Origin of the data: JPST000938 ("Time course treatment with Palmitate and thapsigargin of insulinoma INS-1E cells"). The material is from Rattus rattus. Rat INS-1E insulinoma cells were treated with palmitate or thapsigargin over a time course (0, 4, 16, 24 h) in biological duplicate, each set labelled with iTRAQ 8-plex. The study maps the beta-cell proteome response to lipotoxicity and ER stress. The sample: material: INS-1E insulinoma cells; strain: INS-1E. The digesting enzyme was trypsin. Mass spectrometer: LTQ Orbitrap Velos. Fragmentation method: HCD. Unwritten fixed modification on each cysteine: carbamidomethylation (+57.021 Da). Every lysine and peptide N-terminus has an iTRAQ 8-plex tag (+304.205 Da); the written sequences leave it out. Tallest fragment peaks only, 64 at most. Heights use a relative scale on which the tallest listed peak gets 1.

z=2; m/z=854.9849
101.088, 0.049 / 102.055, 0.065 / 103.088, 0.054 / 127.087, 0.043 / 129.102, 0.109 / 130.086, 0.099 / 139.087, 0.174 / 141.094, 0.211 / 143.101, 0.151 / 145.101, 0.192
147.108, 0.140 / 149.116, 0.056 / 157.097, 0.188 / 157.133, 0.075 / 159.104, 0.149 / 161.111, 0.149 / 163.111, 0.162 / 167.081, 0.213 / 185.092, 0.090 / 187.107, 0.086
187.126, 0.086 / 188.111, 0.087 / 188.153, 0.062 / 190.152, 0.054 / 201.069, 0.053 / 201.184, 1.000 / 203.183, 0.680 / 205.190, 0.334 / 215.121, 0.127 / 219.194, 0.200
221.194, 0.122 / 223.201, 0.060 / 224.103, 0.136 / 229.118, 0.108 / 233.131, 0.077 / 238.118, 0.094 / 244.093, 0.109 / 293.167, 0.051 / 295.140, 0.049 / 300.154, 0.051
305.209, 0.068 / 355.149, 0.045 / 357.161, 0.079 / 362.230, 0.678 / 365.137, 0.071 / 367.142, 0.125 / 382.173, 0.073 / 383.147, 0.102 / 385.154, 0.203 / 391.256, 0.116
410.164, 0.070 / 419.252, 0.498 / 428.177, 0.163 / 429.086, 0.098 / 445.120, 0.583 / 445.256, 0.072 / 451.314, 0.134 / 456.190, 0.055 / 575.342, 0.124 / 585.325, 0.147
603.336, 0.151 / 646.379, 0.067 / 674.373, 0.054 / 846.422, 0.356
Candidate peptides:
  GGPSAGDVEAIK (prob. 0.99)
Elemental formula: C60[13C]14H125N19[15N]2O24
Precursor error: -3.8 ppm
Order not fixed by the main ion series: P3-S4, G6-D7, V8-I11
Peak assignments:
y1+	451.31
b1+	362.23
b2+	419.25
b4+	603.34
b5+	674.37
b7+	846.42
b4-H2O+	585.33
a2+	391.26
a4+	575.34
a5+	646.38
internal-AGD	244.09
internal-VEA	300.15
internal-PSAGD	428.18
imm E	102.06
cleaved tag	305.21